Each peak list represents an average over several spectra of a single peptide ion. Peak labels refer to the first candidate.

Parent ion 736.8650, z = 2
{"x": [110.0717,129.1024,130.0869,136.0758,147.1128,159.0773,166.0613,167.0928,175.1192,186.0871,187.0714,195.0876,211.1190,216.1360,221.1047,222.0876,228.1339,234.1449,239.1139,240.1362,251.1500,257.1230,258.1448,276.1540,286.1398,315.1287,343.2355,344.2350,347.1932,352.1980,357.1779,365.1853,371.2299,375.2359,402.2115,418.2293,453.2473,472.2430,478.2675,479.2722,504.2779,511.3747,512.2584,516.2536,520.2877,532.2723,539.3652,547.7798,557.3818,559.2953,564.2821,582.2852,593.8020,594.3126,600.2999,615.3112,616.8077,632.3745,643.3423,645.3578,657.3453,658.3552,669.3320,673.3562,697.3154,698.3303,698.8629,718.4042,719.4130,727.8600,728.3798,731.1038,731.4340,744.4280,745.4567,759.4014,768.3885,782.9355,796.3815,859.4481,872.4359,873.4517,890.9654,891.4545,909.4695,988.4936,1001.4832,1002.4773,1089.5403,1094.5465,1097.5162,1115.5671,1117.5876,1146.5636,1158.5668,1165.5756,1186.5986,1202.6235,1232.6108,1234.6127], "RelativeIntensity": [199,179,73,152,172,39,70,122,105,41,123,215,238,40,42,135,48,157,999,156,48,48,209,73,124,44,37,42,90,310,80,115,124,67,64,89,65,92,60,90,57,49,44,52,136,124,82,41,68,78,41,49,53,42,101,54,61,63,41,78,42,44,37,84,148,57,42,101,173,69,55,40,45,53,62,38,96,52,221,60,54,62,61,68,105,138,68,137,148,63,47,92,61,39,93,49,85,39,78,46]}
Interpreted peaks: 110.0717 Imm-H, 129.1024 y1-H2O, 130.0869 y1-NH3, 147.1128 y1, 211.1190 a2, 221.1047 b2-H2O, 239.1139 b2, 257.1230 internal NAA, 352.1980 b3, 453.2473 b4, 512.2584 b9 2+, 547.7798 b10 2+, 582.2852 b5, 697.3154 b6, 698.3303 b6 13C, 727.8600 p-H2O 2+, 759.4014 y7-NH3, 768.3885 a7, 796.3815 b7, 891.4545 y8, 909.4695 b8, 1002.4773 y9-H2O, 1094.5465 b10, 1165.5756 b11, 1234.6127 y11
Shortlist:
1. THLTEDVINAAE[+31.9898]K [0.99]
Mods: dioxidation on E12; Molecular formula: C61H101N17O25; Monoisotopic mass: 1471.7155 Da; Share of listed intensity explained: 37%; Backbone bonds with an ion: 11 of 12

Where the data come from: In terms of species, the sample is from Escherichia coli. Fragmentation by HCD.